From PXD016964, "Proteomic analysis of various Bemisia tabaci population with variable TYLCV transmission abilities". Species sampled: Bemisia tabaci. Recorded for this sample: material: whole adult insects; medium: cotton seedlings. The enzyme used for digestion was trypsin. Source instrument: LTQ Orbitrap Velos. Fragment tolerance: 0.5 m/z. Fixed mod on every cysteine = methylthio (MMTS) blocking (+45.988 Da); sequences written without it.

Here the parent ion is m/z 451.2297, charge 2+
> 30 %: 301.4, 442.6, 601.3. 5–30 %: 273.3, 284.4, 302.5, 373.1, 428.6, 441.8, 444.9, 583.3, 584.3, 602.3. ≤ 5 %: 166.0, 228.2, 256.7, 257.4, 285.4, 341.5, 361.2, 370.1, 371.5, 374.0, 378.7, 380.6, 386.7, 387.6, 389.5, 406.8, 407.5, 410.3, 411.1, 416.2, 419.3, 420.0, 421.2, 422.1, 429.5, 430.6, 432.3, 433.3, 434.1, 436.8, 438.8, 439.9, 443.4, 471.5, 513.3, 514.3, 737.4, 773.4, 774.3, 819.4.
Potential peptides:
1) YHPDKNK | 75%
2) none of these | 25%
Measured neutral mass: 900.445 Da
Peak identities:
601.3 → y5
301.4 → b2 or y5^2
442.6 → precursor-18^2
602.3 → y5+i
583.3 → y5-18
584.3 → y5-18+i
273.3 → a2
389.5 → y3
513.3 → b4
514.3 → b4+i